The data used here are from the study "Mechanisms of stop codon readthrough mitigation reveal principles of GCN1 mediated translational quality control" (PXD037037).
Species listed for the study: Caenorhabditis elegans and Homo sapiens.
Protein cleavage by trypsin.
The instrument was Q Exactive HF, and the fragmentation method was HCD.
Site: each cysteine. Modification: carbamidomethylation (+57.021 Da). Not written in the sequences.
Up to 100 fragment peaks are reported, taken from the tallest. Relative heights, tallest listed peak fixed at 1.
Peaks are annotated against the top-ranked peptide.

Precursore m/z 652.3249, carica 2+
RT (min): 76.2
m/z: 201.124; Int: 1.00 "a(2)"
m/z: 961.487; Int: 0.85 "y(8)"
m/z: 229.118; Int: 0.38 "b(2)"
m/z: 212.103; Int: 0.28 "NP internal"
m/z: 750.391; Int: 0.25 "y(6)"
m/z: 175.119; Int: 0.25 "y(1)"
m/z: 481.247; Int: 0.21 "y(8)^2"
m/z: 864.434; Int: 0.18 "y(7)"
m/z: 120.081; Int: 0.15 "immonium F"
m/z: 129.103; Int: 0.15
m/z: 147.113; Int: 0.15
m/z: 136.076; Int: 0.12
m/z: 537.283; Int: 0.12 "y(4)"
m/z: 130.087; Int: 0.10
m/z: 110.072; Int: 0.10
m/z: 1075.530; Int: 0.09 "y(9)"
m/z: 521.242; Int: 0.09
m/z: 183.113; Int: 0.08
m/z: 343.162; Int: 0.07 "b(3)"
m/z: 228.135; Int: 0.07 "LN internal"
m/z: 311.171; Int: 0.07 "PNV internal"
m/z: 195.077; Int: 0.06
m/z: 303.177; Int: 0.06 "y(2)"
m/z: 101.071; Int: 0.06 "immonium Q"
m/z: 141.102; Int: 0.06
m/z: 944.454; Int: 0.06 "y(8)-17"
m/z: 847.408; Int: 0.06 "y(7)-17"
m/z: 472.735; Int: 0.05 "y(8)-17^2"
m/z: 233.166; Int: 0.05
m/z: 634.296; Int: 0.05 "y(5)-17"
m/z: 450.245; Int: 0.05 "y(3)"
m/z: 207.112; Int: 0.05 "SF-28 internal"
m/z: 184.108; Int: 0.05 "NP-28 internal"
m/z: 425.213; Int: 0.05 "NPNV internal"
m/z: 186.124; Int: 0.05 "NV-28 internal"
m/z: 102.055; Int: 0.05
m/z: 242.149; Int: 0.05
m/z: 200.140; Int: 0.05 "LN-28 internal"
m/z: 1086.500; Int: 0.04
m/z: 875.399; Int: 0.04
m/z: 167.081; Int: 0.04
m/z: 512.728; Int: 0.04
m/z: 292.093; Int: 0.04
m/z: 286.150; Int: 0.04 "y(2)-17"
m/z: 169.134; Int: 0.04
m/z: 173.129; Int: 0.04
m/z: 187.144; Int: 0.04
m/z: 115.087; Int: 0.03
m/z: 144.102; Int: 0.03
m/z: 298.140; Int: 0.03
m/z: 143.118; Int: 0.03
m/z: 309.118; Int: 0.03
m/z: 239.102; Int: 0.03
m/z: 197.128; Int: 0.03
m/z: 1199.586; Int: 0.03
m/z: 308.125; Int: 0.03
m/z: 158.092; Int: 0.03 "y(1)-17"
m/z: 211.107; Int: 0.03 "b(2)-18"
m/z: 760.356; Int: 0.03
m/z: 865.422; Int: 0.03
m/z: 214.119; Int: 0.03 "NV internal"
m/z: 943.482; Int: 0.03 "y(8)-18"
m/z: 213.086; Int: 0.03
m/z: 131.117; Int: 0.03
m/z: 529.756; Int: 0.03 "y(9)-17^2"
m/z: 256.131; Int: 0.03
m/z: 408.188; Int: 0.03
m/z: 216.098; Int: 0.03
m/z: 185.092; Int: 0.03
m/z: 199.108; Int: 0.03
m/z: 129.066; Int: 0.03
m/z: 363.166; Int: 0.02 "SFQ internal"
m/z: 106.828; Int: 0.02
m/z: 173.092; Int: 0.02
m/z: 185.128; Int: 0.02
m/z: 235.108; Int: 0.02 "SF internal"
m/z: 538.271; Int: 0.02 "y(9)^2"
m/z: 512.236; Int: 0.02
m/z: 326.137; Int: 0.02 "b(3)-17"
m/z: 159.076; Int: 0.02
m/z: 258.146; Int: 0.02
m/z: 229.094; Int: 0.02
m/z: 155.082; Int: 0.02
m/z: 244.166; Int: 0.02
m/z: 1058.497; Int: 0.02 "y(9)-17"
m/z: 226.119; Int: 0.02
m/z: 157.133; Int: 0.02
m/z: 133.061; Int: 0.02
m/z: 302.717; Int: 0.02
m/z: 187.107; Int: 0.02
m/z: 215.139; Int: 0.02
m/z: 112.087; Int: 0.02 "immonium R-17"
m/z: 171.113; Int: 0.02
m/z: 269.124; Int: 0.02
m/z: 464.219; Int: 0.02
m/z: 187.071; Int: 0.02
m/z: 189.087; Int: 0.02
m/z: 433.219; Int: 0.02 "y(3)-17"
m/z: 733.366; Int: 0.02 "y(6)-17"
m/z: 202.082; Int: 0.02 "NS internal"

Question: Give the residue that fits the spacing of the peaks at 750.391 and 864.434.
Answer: The spacing comes out at 114.043. That corresponds to asparagine (N), residue mass 114.043.

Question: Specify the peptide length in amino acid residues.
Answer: The peptide has 11 residues.

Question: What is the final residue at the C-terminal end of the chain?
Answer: That is arginine (R).

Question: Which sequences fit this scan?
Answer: DLNPNVNSFQR
Confidence: 99%

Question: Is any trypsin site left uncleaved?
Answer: Missed sites: 0.

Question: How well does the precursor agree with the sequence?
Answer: Against the calculated m/z of 652.3231, the error is +2.7 ppm.